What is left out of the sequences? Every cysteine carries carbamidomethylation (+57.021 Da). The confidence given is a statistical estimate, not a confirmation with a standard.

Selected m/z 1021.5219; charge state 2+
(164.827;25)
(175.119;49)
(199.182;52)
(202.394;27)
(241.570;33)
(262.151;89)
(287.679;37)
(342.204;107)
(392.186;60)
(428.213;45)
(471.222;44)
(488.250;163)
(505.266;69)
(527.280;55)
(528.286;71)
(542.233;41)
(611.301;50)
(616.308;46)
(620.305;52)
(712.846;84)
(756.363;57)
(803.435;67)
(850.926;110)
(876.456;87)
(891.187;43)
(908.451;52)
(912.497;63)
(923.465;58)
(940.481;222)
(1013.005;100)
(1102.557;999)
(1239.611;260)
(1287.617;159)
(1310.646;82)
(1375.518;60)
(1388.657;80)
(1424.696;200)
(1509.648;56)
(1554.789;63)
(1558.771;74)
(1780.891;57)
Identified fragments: 175.119 = y1; 262.151 = y2; 488.250 = y4; 616.308 = y5; 876.456 = y7; 1102.557 = y9; 1239.611 = y10; 620.305 = y10++; 1310.646 = y11; 1424.696 = y12; 712.846 = y12++; 850.926 = y14++; 908.451 = y15++; 342.204 = b3; 505.266 = b4; 803.435 = b7; 940.481 = b8; 1554.789 = b13; 1780.891 = b15; 471.222 = y4-NH3; 611.301 = y10-H2O++; 923.465 = b8-NH3; 199.182 = a2; 912.497 = a8; 1013.005 = parent-NH3++
Assignment: LIDYINAHPEFIQPESR [0.99]
Mass error: +1.2 ppm | Bonds covered: 12 of 16 | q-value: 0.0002 | From protein: Methionine--tRNA ligase (metG, B0MFJ8) | Position in protein: 171-187 | Taxon: Anaerostipes caccae | Measured neutral mass: 2041.029 Da | Order not shown by the fragments: P9-E10, F11-I12, P14-E15

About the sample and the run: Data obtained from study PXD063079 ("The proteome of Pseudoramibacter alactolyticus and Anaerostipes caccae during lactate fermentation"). Species listed for the study: Anaerostipes caccae and Pseudoramibacter alactolyticus. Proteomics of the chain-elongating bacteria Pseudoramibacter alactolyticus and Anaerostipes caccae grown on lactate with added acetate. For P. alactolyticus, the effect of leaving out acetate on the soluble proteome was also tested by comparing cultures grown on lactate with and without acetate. Sample conditions: material: cells; time: mid-exponential phase. The digesting enzyme was trypsin. Acquisition details: instrument Q Exactive, fragmentation HCD.